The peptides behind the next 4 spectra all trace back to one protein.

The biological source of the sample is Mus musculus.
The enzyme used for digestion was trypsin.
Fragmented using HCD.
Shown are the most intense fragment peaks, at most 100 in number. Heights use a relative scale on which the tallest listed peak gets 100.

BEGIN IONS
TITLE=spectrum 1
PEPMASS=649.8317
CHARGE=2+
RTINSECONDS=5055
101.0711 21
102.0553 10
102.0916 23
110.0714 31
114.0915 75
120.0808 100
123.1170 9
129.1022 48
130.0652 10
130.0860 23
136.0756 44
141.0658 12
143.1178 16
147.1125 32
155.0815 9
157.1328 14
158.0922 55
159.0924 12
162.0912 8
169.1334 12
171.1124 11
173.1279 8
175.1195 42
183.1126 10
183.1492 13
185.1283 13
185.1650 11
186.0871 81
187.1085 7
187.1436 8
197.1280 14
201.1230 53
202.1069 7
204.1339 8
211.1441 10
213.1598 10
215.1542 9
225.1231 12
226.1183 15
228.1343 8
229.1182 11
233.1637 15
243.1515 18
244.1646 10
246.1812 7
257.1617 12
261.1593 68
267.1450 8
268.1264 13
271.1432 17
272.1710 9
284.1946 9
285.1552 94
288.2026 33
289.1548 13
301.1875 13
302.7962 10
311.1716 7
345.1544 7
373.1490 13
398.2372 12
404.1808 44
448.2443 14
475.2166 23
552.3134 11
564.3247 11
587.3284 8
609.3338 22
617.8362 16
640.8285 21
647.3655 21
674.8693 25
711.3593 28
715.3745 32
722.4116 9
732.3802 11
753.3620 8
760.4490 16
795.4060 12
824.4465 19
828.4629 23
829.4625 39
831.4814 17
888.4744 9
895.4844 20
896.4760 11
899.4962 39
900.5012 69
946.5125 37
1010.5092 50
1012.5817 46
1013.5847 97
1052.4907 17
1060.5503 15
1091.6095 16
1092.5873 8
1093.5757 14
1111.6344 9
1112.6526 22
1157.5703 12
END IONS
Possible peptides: {"[Acetyl]-VFDAIM[Oxidation]NFRK": "probable, 85%", "other": "outside chance, 15%"}
Fragment assignments: 114.0915 -> a1; 120.0808 -> imm. F; 129.1022 -> y1-18; 130.0860 -> y1-17; 147.1125 -> y1; 261.1593 -> a2; 271.1432 -> b2-18; 289.1548 -> b2; 404.1808 -> b3; 448.2443 -> y7^2+; 475.2166 -> b4; 564.3247 -> y4; 617.8362 -> prec-64^2+; 640.8285 -> prec-18^2+; 647.3655 -> y5-64; 711.3593 -> y5; 760.4490 -> y6-64; 824.4465 -> y6; 831.4814 -> y7-64; 895.4844 -> y7; 946.5125 -> y8-64; 1010.5092 -> y8; 1093.5757 -> y9-64; 1157.5703 -> y9

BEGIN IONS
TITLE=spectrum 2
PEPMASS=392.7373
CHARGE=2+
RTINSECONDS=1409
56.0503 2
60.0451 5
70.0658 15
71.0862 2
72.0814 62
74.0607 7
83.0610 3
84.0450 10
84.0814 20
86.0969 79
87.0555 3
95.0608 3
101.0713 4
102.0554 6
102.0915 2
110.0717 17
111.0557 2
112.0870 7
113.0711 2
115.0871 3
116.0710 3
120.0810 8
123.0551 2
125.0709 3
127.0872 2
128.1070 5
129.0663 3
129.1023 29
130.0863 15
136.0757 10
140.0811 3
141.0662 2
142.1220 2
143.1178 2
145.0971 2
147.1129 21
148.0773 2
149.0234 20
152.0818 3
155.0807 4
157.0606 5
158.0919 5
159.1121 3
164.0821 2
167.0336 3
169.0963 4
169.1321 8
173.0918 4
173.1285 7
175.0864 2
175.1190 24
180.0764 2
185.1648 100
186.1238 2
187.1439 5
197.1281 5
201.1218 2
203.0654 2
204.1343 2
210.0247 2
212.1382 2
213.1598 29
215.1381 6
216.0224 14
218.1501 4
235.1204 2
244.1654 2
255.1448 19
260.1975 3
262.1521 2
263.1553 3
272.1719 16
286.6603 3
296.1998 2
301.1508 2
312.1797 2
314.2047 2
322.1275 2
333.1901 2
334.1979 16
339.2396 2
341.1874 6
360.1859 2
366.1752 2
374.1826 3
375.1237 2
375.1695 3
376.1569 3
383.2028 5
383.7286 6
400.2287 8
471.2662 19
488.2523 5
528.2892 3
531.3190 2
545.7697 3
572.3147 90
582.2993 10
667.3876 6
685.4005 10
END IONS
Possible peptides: {"VLTAQPR": "secure, 99%"}
Fragment assignments: 70.0658 -> imm. P; 72.0814 -> imm. V; 74.0607 -> imm. T; 84.0450 -> imm. Q-17; 86.0969 -> imm. L/I; 101.0713 -> imm. Q; 112.0870 -> imm. R-17; 145.0971 -> internal TA-28; 155.0807 -> internal TA-18; 158.0919 -> y1-17; 173.0918 -> internal TA; 175.1190 -> y1; 185.1648 -> a2; 187.1439 -> internal LT-28; 197.1281 -> internal LT-18; 213.1598 -> b2; 215.1381 -> internal LT; 255.1448 -> y2-17; 272.1719 -> y2; 286.6603 -> y5^2+; 296.1998 -> b3-18; 301.1508 -> internal TAQ; 314.2047 -> b3; 334.1979 -> y6-18^2+; 383.2028 -> y3-17; 383.7286 -> prec-18^2+; 400.2287 -> y3; 471.2662 -> y4; 572.3147 -> y5; 667.3876 -> y6-18; 685.4005 -> y6

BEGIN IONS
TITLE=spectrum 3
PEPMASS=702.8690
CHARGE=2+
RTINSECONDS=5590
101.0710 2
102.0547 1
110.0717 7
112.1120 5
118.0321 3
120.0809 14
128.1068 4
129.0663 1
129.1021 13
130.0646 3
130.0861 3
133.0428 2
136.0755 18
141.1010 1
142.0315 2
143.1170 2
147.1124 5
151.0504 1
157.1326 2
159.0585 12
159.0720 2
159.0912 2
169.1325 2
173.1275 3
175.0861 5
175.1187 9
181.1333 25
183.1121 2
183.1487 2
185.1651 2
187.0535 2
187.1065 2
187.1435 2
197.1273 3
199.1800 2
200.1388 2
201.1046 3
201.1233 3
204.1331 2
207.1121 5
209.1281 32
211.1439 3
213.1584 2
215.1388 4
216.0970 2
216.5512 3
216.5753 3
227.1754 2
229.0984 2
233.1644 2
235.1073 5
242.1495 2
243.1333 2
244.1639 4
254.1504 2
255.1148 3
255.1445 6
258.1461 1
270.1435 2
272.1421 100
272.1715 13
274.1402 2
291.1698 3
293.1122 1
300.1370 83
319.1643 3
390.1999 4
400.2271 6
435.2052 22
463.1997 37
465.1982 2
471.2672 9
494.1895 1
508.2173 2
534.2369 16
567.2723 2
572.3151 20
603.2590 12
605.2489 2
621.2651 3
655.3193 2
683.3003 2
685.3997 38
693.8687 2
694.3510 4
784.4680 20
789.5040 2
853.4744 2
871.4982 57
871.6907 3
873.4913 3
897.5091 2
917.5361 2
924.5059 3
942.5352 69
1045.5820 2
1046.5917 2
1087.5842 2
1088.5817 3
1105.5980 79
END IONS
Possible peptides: {"[Delta:H(2)C(2)]-C[Carbamidomethyl]LYASVLTAQPR": "probable, 90%"}
Fragment assignments: 101.0710 -> imm. Q; 133.0428 -> imm. C(cam); 136.0755 -> imm. Y; 159.0585 -> a1; 175.1187 -> y1; 185.1651 -> internal VL-28; 187.0535 -> b1; 187.1065 -> internal SV; 187.1435 -> internal LT-28; 197.1273 -> internal LT-18; 207.1121 -> internal YA-28; 213.1584 -> internal VL; 215.1388 -> internal LT; 235.1073 -> internal YA; 255.1445 -> y2-17; 258.1461 -> internal ASV; 272.1421 -> a2; 272.1715 -> y2; 300.1370 -> b2; 400.2271 -> y3; 435.2052 -> a3; 463.1997 -> b3; 471.2672 -> y4; 534.2369 -> b4; 572.3151 -> y5; 603.2590 -> b5-18; 621.2651 -> b5; 685.3997 -> y6; 693.8687 -> prec-18^2+; 694.3510 -> prec-17^2+; 784.4680 -> y7; 871.4982 -> y8; 942.5352 -> y9; 1087.5842 -> y10-18; 1088.5817 -> y10-17; 1105.5980 -> y10

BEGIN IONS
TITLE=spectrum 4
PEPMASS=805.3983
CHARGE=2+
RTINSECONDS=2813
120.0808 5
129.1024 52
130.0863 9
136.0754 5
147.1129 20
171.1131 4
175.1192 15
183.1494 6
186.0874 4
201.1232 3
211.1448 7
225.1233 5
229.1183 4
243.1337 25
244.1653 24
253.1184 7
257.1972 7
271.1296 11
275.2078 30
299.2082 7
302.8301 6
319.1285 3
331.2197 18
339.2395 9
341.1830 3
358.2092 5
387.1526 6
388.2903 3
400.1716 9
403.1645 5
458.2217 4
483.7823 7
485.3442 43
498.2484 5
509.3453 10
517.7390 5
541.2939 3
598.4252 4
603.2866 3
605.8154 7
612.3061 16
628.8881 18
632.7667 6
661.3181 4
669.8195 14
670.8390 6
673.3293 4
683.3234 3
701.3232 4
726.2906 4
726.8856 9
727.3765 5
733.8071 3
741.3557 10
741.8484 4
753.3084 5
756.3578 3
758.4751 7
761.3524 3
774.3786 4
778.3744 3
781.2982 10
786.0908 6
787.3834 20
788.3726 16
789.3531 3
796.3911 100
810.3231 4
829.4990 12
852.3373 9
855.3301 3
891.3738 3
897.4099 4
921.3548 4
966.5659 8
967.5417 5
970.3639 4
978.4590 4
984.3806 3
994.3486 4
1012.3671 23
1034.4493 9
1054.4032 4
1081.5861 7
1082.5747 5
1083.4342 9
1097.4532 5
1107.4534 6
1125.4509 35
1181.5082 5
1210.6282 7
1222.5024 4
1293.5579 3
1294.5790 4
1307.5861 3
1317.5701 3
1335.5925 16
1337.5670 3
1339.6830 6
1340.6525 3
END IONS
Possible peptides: {"[Acetyl]-DLEEDHAC[Carbamidomethyl]IPIKK": "probable, 85%", "other": "outside chance, 15%"}
Fragment assignments: 129.1024 -> y1-18; 130.0863 -> y1-17; 147.1129 -> y1; 183.1494 -> internal IP-28; 211.1448 -> internal IP; 243.1337 -> a2; 253.1184 -> b2-18; 257.1972 -> y2-18; 271.1296 -> b2; 275.2078 -> y2; 339.2395 -> internal PIK; 388.2903 -> y3; 400.1716 -> b3; 483.7823 -> y8^2+; 485.3442 -> y4; 541.2939 -> y9^2+; 598.4252 -> y5; 605.8154 -> y10^2+; 726.8856 -> y12^2+; 753.3084 -> a6; 781.2982 -> b6; 796.3911 -> prec-18^2+; 829.4990 -> y7; 852.3373 -> b7; 966.5659 -> y8; 994.3486 -> b8-18; 1012.3671 -> b8; 1081.5861 -> y9; 1097.4532 -> a9; 1107.4534 -> b9-18; 1125.4509 -> b9; 1210.6282 -> y10; 1222.5024 -> b10; 1307.5861 -> a11; 1317.5701 -> b11-18; 1335.5925 -> b11; 1339.6830 -> y11

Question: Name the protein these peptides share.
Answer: Elongation factor 2 (Eef2, P58252).

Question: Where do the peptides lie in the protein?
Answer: VFDAIMNFRK (300-309), DLEEDHACIPIKK (560-572), CLYASVLTAQPR (728-739), VLTAQPR (733-739).

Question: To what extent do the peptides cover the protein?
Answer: The covered part amounts to 35 of 858 residues (4%).